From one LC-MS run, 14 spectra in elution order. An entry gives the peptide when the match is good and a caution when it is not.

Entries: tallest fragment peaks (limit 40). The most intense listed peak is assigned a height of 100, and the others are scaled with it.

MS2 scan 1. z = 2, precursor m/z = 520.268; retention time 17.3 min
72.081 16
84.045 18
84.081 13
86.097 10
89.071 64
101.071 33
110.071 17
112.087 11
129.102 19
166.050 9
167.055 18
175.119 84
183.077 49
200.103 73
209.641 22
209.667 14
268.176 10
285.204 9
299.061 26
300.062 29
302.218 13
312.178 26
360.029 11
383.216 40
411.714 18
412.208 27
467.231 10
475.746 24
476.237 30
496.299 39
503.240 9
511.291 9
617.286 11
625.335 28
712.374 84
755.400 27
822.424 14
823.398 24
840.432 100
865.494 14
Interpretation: AQQSEIAHR
Match probability: 99%
Matched peaks: y1 at 175.12, y2 at 312.18, y3 at 383.22, y4 at 496.30, y5 at 625.34, y6 at 712.37, y7 at 840.43, b2 at 200.10, y7-H2O at 822.42, y7-NH3 at 823.40, y7-H2O^2+ at 411.71, y7-NH3^2+ at 412.21, y8-H2O^2+ at 475.75, y8-NH3^2+ at 476.24, b2-NH3 at 183.08, E-H2O immonium at 84.05, L/I immonium at 86.10, Q immonium at 101.07, H immonium at 110.07, R-NH3 immonium at 112.09

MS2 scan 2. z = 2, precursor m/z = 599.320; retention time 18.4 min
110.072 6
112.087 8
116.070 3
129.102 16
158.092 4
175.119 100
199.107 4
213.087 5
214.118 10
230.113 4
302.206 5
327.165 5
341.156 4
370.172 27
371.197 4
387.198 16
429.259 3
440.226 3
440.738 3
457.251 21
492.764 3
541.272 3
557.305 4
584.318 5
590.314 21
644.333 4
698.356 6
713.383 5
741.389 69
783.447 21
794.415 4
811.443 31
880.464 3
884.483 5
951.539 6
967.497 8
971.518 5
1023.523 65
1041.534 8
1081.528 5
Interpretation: VNSRPSGIPDR
Match probability: 75%
Matched peaks: y1 at 175.12, y3 at 387.20, y5 at 557.31, y6 at 644.33, y7 at 741.39, y7^2+ at 371.20, y9^2+ at 492.76, b2 at 214.12, b4 at 457.25, b7 at 698.36, b8 at 811.44, b10 at 1023.52, y1-NH3 at 158.09, y3-NH3 at 370.17, y8-NH3 at 880.46, y8-NH3^2+ at 440.74, y9-NH3 at 967.50, y10-NH3 at 1081.53, y10-NH3^2+ at 541.27, b4-NH3 at 440.23, b8-NH3 at 794.42, a4 at 429.26, a8 at 783.45, precursor-H2O^2+ at 590.31, int(PD) at 213.09, R-NH3 immonium at 112.09

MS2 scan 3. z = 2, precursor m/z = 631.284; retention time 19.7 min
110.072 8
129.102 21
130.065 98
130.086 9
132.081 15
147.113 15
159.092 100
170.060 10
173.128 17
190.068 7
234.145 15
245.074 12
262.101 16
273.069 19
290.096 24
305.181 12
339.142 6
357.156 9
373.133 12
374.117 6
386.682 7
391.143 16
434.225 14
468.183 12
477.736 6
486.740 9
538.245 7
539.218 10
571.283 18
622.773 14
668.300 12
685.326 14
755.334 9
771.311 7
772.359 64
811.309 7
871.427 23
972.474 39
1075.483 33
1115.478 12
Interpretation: WCTVSNHEASK
Match probability: 99%
Matched peaks: y1 at 147.11, y2 at 234.15, y3 at 305.18, y4 at 434.23, y5 at 571.28, y6 at 685.33, y7 at 772.36, y7^2+ at 386.68, y8 at 871.43, y9 at 972.47, y9^2+ at 486.74, y10 at 1075.48, y10^2+ at 538.25, b2 at 290.10, b3 at 391.14, y1-H2O at 129.10, y1-NH3 at 130.09, y6-NH3 at 668.30, y7-NH3 at 755.33, y9-H2O^2+ at 477.74, b3-H2O at 373.13, a2 at 262.10, precursor-NH3^2+ at 622.77, int(SNH) at 339.14, int(SNHE) at 468.18, H immonium at 110.07, W immonium at 159.09

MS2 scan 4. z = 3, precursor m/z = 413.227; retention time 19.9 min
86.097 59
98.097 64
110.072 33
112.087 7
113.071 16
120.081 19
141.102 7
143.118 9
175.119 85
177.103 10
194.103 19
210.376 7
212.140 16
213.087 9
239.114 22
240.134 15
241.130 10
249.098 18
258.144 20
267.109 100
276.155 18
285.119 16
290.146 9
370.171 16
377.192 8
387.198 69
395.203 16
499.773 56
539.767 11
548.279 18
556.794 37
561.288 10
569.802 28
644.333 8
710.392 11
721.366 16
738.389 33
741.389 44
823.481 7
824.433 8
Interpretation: [Delta:H(2)C(2)]-VNTRPSGIPDR
Match probability: 85%
Matched peaks: y1 at 175.12, y2 at 290.15, y3 at 387.20, y3^2+ at 194.10, y6 at 644.33, y7 at 741.39, y9^2+ at 499.77, y10^2+ at 556.79, b2 at 240.13, b7 at 738.39, y3-NH3 at 370.17, y10-NH3^2+ at 548.28, b7-NH3 at 721.37, a1 at 98.10, a2 at 212.14, a7 at 710.39, int(PD) at 213.09, int(SGI) at 258.14, L/I immonium at 86.10, R-NH3 immonium at 112.09

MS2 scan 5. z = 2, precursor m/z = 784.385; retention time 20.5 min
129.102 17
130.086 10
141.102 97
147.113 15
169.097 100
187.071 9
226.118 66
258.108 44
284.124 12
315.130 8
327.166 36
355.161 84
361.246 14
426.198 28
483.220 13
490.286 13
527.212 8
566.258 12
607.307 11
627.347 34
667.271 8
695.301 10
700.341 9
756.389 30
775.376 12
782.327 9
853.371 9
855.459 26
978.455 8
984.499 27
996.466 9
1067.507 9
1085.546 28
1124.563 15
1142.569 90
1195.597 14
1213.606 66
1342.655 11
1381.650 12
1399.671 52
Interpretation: [Delta:H(2)C(2)]-AAGEAGTEVEHETLK
Match probability: 85%
Matched peaks: y1 at 147.11, y3 at 361.25, y4 at 490.29, y5 at 627.35, y6 at 756.39, y7 at 855.46, y8 at 984.50, y9 at 1085.55, y10 at 1142.57, y11 at 1213.61, y11^2+ at 607.31, y12 at 1342.66, y13 at 1399.67, y13^2+ at 700.34, b2 at 169.10, b3 at 226.12, b4 at 355.16, b5 at 426.20, b6 at 483.22, y1-H2O at 129.10, y1-NH3 at 130.09, y10-H2O at 1124.56, y11-H2O at 1195.60, y13-H2O at 1381.65, b7-H2O at 566.26, b8-H2O at 695.30, a2 at 141.10, a4 at 327.17, precursor-H2O^2+ at 775.38, int(GE) at 187.07, int(AGE) at 258.11, int(GEAG) at 315.13

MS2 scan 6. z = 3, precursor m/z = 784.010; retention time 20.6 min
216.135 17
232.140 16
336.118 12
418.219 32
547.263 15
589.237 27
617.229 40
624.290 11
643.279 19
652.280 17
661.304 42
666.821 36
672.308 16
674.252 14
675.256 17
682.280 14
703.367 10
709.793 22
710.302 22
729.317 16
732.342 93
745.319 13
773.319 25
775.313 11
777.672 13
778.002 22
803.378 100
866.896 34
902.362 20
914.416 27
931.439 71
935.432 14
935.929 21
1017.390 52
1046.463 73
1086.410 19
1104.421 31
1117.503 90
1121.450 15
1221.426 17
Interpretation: YGDSGHGVEDSKADQAANEWGR with an M+1 precursor
Match probability: 99%
Matched peaks: y2 at 232.14, y3 at 418.22, y4 at 547.26, y5 at 661.30, y6 at 732.34, y7 at 803.38, y8 at 931.44, y9 at 1046.46, y10 at 1117.50, y12^2+ at 666.82, y16^2+ at 866.90, y17^2+ at 935.43, y21^3+ at 729.32, b3 at 336.12, b6 at 617.23, b7 at 674.25, b8 at 773.32, b9 at 902.36, b10 at 1017.39, b11 at 1104.42, b13^2+ at 652.28, b14^2+ at 709.79, y8-NH3 at 914.42, b11-H2O at 1086.41, b13-H2O^2+ at 643.28, a6 at 589.24, precursor-H2O^3+ at 777.67, precursor-NH3^3+ at 778.00, int(SK) at 216.14, b7 isotope at 675.26, y17^2+ isotope at 935.93

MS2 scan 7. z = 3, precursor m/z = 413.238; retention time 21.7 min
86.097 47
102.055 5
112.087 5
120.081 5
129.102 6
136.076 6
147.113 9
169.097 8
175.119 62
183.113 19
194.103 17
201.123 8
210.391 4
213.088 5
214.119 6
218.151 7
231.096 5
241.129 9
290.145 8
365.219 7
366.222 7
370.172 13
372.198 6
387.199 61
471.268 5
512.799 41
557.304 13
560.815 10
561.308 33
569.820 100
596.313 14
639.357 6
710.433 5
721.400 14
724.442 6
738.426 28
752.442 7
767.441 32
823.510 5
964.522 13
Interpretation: VNTRPLGIPDR
Match probability: 75%
Matched peaks: y1 at 175.12, y2 at 290.15, y3 at 387.20, y3^2+ at 194.10, y5 at 557.30, y7 at 767.44, y9^2+ at 512.80, y10^2+ at 569.82, b2 at 214.12, b4 at 471.27, b7 at 738.43, y3-NH3 at 370.17, y10-H2O^2+ at 560.82, y10-NH3^2+ at 561.31, b7-NH3 at 721.40, a7 at 710.43, int(PD) at 213.09, int(NTR) at 372.20, L/I immonium at 86.10, R-NH3 immonium at 112.09

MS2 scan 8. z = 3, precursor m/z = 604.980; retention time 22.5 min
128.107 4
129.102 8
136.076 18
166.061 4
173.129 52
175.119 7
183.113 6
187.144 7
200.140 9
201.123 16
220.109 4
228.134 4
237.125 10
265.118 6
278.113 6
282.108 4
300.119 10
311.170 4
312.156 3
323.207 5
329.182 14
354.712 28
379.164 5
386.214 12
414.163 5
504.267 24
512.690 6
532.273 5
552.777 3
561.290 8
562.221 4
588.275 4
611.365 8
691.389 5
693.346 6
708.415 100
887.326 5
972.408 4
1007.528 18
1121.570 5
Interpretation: SIQVTYNPSDPPKPNR
Match probability: 75%
Matched peaks: y1 at 175.12, y3 at 386.21, y5 at 611.37, y6 at 708.42, y6^2+ at 354.71, y9 at 1007.53, y9^2+ at 504.27, y10 at 1121.57, y10^2+ at 561.29, y12^2+ at 693.35, b2 at 201.12, b3 at 329.18, y6-NH3 at 691.39, y10-NH3^2+ at 552.78, b2-H2O at 183.11, b3-H2O at 311.17, b3-NH3 at 312.16, a2 at 173.13, int(QV-CO) at 200.14, int(QV) at 228.13, int(TY-CO) at 237.13, int(TY) at 265.12, int(YN) at 278.11, int(PSD-H2O) at 282.11, int(PSD) at 300.12, int(PPK) at 323.21, int(TYN) at 379.16, int(NPSD) at 414.16, Y immonium at 136.08

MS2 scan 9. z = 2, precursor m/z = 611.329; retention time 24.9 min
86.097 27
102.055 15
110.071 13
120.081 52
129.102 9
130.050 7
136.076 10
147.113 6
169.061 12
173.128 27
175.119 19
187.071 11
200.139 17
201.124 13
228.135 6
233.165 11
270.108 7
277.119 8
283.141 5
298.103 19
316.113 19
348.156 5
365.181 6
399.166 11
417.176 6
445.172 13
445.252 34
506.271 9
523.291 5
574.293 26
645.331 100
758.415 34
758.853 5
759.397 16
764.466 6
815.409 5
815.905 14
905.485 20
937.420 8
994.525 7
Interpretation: NLDN[Deamidated]LKGTFAK
Match probability: 55%
Matched peaks: y1 at 147.11, y5 at 523.29, y7 at 764.47, y9 at 994.53, b2 at 228.14, y1-H2O at 129.10, y2-NH3 at 201.12, a2 at 200.14, L/I immonium at 86.10, F immonium at 120.08

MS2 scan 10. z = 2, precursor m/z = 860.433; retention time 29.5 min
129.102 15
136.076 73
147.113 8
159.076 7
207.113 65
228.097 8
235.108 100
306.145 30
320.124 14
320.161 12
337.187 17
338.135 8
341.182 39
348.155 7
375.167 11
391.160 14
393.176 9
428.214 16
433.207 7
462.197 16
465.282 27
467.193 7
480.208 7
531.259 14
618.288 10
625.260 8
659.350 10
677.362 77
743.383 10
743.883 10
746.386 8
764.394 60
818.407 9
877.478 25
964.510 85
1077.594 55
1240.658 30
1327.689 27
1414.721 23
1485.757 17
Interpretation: YAASSYLSLSPDKW[Trp->Kynurenin]K
Match probability: 90%
Matched peaks: y1 at 147.11, y2 at 337.19, y3 at 465.28, y5 at 677.36, y6 at 764.39, y7 at 877.48, y8 at 964.51, y9 at 1077.59, y10 at 1240.66, y11 at 1327.69, y12 at 1414.72, y13 at 1485.76, y13^2+ at 743.38, b2 at 235.11, b3 at 306.15, b4 at 393.18, b5 at 480.21, y1-H2O at 129.10, y2-NH3 at 320.16, y5-H2O at 659.35, y6-H2O at 746.39, b4-H2O at 375.17, b5-H2O at 462.20, b6-H2O at 625.26, a2 at 207.11, int(AS) at 159.08, int(SSY-H2O) at 320.12, int(SSY) at 338.14, int(PDK) at 341.18, int(SPDK) at 428.21, int(PDKW[Trp->Kynurenin]) at 531.26, Y immonium at 136.08, y13^2+ isotope at 743.88

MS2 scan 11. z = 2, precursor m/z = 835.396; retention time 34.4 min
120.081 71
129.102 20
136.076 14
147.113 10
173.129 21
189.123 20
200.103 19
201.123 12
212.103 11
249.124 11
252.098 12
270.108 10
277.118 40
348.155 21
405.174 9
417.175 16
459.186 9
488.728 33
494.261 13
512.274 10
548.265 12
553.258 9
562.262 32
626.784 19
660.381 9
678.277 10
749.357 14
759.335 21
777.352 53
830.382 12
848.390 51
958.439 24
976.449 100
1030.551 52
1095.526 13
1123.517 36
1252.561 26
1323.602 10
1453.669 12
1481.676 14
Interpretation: EGGRDYVAQFEASALG
Match probability: 99%
Matched peaks: y2 at 189.12, b7 at 777.35, b8 at 848.39, b9 at 976.45, b9^2+ at 488.73, b10 at 1123.52, b10^2+ at 562.26, b11 at 1252.56, b11^2+ at 626.78, b12 at 1323.60, b14 at 1481.68, b7-H2O at 759.34, b8-H2O at 830.38, b9-H2O at 958.44, b10-H2O^2+ at 553.26, a7 at 749.36, a10 at 1095.53, a14 at 1453.67, int(AQ) at 200.10, int(FE-CO) at 249.12, int(FE) at 277.12, int(FEA) at 348.16, int(QFE) at 405.17, F immonium at 120.08, Y immonium at 136.08

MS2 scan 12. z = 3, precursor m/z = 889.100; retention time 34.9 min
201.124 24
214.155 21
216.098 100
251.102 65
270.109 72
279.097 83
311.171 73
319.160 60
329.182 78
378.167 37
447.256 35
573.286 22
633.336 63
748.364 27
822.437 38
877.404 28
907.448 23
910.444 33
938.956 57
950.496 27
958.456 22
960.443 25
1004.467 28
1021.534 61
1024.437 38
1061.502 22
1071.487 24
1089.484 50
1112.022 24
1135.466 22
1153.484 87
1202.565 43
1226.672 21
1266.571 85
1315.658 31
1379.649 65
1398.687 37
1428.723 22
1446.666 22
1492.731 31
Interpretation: ISQLTNMGPTELLIEM[Oxidation]EDWKGDK with an M+1 precursor
Match probability: 99%
Matched peaks: y3 at 319.16, y4 at 447.26, y5 at 633.34, y6 at 748.36, y7 at 877.40, y8 at 1024.44, y9 at 1153.48, y10 at 1266.57, y11 at 1379.65, y12 at 1492.73, y15^2+ at 910.44, y16^2+ at 938.96, y17^2+ at 1004.47, y18^2+ at 1061.50, y19^2+ at 1112.02, b2 at 201.12, b3 at 329.18, y8-CH4SO at 960.44, y9-CH4SO at 1089.48, y9-H2O at 1135.47, y10-CH4SO at 1202.57, y11-CH4SO at 1315.66, b3-H2O at 311.17, int(SQ) at 216.10

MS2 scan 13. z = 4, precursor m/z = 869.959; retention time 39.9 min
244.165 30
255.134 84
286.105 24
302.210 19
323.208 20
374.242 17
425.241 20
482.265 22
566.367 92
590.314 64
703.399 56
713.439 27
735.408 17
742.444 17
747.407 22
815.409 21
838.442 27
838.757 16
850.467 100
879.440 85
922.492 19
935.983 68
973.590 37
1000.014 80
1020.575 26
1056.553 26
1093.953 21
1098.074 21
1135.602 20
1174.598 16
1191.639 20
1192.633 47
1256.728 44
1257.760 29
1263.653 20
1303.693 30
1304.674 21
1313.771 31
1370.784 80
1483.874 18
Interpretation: AFQQLLHTLNHPDNQLQLTAGN[Deamidated]GLFISENIK with an M+1 precursor
Match probability: 85%
Matched peaks: y3 at 374.24, y5 at 590.31, y6 at 703.40, y7 at 850.47, y9 at 1020.58, y10 at 1135.60, y11 at 1192.63, y12 at 1263.65, b11 at 1303.69, b14^2+ at 815.41, b15^2+ at 879.44, b16^2+ at 935.98, b17^2+ at 1000.01, b18^2+ at 1056.55, y11-H2O at 1174.60, b19-H2O^2+ at 1098.07, b24-H2O^2+ at 1304.67

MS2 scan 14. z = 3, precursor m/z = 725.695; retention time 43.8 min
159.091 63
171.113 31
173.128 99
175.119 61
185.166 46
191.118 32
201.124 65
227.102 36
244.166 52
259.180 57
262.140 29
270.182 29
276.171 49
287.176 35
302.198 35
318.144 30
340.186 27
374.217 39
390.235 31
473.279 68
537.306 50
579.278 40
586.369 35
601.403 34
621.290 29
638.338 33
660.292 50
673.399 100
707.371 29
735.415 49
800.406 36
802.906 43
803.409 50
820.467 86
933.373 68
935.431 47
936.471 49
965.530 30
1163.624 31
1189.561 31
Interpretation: LAQDM[Oxidation]MAFTTDLFSLVAQR with an M+1 precursor
Match probability: 45%
Alternatives: LAQDMM[Oxidation]AFTTDLFSLVAQR with an M+1 precursor, 45%
Same sequence; the site is what is uncertain.
Matched peaks for the leading candidate: y1 at 175.12, y3 at 374.22, y4 at 473.28, y5 at 586.37, y6 at 673.40, y7 at 820.47, y14^2+ at 800.41

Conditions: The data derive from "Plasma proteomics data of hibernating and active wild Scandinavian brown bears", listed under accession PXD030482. The sample material stems from Ursus arctos arctos. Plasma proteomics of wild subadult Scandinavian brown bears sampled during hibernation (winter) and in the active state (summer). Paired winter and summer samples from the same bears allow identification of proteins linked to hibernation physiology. Conditions of this sample: material: blood plasma (EDTA); extract: 50K MWCO filter permeate. Cleaved with trypsin. Data were collected with HCD fragmentation on Q Exactive HF.